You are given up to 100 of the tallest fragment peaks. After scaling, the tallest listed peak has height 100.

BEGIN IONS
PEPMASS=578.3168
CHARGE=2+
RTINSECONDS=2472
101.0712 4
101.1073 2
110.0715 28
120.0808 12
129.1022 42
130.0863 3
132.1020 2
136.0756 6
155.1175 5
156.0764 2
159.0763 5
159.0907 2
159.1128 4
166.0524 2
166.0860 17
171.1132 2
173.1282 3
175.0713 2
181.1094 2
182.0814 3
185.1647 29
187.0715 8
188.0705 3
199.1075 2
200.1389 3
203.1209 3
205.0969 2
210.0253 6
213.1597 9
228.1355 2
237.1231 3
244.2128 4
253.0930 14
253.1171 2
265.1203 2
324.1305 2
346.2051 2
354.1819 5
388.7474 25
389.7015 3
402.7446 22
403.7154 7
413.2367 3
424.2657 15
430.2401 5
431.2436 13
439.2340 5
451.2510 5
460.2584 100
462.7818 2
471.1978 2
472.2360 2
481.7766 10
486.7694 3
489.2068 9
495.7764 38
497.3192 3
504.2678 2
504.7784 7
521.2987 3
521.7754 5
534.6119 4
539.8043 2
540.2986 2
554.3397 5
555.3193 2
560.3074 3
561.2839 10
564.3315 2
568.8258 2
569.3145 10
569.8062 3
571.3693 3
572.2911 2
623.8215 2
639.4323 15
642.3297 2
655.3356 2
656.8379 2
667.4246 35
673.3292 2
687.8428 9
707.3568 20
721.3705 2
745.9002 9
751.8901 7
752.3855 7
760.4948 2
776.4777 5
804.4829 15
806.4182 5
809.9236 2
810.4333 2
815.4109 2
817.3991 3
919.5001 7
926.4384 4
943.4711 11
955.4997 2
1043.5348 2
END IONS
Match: LVQRGIHDAF (confidence 99%)
Modified residues: none | Chemical formula: C52H82N16O14 | Error: -0.5 ppm | Explained intensity: 56% | Backbone bonds with an ion: 9 of 9 | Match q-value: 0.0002 | Protein: Succinate-semialdehyde dehydrogenase, mitochondrial (ALDH5A1, P51649) | Residues: 347-356 | Organism: Homo sapiens | Observed mass: 1154.619 Da
Peak labels:
y1 +F 166.0860
y2 +A 237.1231
y4 +HD 489.2068
y7 +RGI 815.4109
y8 +Q 943.4711
y8²⁺ 472.2360
y9²⁺ +V 521.7754
b2 +LV 213.1597
b4 +QR 497.3192
b5 +G 554.3397
b6 +I 667.4246
b7 +H 804.4829
b7²⁺ 402.7446
b8²⁺ +D 460.2584
b9²⁺ +A 495.7764
y4-H2O 471.1978
y8-NH3 926.4384
b8-H2O²⁺ 451.2510
b9-H2O²⁺ 486.7694
a2 185.1647
a6 639.4323
p-H2O²⁺ 569.3145
p-NH3²⁺ 569.8062
internal-DA-CO 159.0763
internal-GI 171.1132
internal-DA 187.0715
internal-VQ-CO 200.1389
internal-VQ 228.1355
internal-HD 253.0930
internal-HDA 324.1305
immonium Q 101.0712
immonium H 110.0715
immonium F 120.0808

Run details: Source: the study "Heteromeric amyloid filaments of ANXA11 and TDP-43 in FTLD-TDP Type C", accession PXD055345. Sample origin: Homo sapiens. Recorded for this sample: material: prefrontal cortex, sarkosyl-insoluble filament extract; clinical group: FTLD-TDP type C; extract: sarkosyl-insoluble, chymotrypsin digest; fraction: 4. Proteins were subjected to digestion with chymotrypsin. The peptide ions were fragmented by HCD; the mass spectrometer was Q Exactive Plus.